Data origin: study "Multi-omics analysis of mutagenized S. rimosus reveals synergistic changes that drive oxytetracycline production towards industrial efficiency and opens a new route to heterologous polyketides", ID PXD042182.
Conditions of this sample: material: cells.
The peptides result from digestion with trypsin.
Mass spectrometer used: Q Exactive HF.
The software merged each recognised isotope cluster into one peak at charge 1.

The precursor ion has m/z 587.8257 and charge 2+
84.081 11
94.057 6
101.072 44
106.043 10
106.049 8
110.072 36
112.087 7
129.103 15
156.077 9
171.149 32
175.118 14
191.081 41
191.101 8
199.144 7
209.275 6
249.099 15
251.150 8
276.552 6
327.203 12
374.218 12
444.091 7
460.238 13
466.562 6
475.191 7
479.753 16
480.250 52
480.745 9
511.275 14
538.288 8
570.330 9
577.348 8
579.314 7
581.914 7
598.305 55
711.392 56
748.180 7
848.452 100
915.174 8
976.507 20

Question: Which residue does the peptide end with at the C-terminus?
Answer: R (arginine).

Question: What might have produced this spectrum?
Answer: VVQHLSHAQR
Certainty: high

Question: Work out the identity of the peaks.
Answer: Imm-Q at 101.07, Imm-H at 110.07, Imm-R-NH3 at 112.09, a2 at 171.15, y1 at 175.12, b2 at 199.14, internal HL at 251.15, b3 at 327.20, y3 at 374.22, y8-H2O²⁺ at 479.75, y8-NH3²⁺ at 480.25, y4 at 511.28, y9²⁺ at 538.29, b5 at 577.35, precursor-NH3²⁺ at 579.31, y5 at 598.31, y6 at 711.39, y7 at 848.45, y8 at 976.51

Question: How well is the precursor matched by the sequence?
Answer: The theoretical value, m/z 587.8256, yields a relative error of +0.1 ppm.

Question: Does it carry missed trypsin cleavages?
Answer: No missed sites.

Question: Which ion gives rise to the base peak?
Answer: m/z 848.452 is assigned as y7, that is, the last 7 residues (HLSHAQR), charge 1+.

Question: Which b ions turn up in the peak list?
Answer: b2, b3 and b5.